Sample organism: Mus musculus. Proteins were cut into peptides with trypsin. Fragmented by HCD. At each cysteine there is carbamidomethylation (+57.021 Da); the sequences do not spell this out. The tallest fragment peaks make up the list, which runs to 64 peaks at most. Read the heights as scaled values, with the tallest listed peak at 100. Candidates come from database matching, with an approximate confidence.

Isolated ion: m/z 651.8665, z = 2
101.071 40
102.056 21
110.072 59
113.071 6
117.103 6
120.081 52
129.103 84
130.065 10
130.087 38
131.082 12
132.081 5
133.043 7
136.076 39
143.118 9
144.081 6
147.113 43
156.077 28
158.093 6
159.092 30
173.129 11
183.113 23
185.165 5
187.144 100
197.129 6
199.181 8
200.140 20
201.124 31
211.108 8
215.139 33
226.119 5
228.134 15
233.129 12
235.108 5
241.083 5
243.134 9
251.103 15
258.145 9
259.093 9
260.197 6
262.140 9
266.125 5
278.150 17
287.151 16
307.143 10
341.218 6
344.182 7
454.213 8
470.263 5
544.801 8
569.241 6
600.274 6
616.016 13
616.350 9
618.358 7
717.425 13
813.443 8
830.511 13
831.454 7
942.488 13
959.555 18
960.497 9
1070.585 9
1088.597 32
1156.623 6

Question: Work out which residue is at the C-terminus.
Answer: K, lysine.

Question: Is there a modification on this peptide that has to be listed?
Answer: Negative.

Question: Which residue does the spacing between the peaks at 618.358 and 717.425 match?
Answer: Gap: 99.067 | Match: valine (V) | Residue mass: 99.068

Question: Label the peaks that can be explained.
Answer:
Imm-E 102.06
y1-H2O 129.10
y1-NH3 130.09
y1 147.11
a2 187.14
b2-H2O 197.13
b2 215.14
y2 262.14
b3 344.18
y9++ 544.80
y5 618.36
y6 717.43
y7 830.51
y8 959.56
y9-H2O 1070.59
y9 1088.60
b10 1156.62

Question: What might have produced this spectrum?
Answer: TLEEIVRSLDK
Confidence in the match: confident, 99%

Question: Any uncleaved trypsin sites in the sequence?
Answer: 1 altogether: after R7.

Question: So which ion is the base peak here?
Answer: The signal at m/z 187.144 is annotated a2: the first 2 residues (TL), charge 1+, minus CO.

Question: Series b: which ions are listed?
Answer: b2, b3 and b10.